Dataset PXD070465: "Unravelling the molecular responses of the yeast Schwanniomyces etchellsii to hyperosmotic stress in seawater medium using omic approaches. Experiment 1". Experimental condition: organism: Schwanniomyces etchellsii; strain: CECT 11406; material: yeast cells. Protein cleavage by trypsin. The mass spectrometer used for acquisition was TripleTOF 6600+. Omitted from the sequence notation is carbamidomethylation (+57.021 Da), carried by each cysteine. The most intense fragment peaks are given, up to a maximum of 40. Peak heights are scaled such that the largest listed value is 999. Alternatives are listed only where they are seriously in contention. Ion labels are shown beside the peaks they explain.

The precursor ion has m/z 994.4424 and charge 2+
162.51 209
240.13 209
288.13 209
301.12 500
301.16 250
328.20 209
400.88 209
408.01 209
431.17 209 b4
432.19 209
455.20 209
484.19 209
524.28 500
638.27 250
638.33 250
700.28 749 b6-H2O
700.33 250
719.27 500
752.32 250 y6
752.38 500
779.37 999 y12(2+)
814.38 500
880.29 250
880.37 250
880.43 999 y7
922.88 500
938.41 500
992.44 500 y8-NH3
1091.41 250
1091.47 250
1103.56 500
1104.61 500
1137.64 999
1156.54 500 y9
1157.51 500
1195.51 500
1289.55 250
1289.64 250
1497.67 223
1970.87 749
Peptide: ISDDTWNFEKNDFSNR 90%
Modified residues: none
Formula: C86H122N24O31
Precursor mass error: -0.3 ppm
Share of listed intensity explained: 26%
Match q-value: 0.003
Residues the ladder does not order: I1-D4, T5-N7, F8-E9, N11-R16